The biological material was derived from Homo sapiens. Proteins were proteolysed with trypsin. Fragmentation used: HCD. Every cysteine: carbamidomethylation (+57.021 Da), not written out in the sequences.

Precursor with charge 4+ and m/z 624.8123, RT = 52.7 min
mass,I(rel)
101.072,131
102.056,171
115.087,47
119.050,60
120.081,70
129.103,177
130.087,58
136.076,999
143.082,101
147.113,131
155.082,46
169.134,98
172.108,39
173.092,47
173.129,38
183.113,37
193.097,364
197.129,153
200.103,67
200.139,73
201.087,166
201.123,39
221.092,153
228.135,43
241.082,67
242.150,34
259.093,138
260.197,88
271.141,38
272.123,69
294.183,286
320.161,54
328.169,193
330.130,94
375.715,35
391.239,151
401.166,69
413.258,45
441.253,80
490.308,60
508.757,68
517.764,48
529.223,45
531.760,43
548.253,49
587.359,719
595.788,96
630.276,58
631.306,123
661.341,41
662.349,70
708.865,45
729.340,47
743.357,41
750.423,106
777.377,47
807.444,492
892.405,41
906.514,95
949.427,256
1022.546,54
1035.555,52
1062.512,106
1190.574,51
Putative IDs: {"GYVKDVDDGLQAAEEVGYPVMIK": 0.99}
Modifications: none; Molecular formula: C111H174N26O37S; Precursor error: -2.1 ppm; Protein: Acetyl-CoA carboxylase 1 (ACACA, Q13085); Location: 289-311; Precursor neutral mass: 2495.220 Da
Peak assignments: 101.072 Imm-Q, 102.056 Imm-E, 115.087 int. AA-CO, 129.103 y1-H2O, 130.087 y1-NH3, 136.076 Imm-Y, 143.082 int. AA, 147.113 y1, 169.134 int. PV-CO, 172.108 int. QA-CO, 173.092 int. AE-CO, 193.097 a2, 197.129 int. PV, 200.103 int. QA, 201.087 int. AE, 221.092 b2, 241.082 int. EE-H2O, 242.150 int. LQ, 259.093 int. EE, 260.197 y2, 271.141 int. QAA, 272.123 int. AAE, 294.183 y5^2, 320.161 b3, 328.169 int. PVM, 330.130 int. DVD, 375.715 y6^2, 391.239 y3, 401.166 int. DDGL, 441.253 int. PVMI, 490.308 y4, 531.760 b10^2, 587.359 y5, 595.788 b11^2, 631.306 b12^2, 662.349 b6, 708.865 y13-H2O^2, 750.423 y6, 777.377 b7, 807.444 y7, 892.405 b8, 906.514 y8, 949.427 b9, 1035.555 y9, 1062.512 b10, 1190.574 b11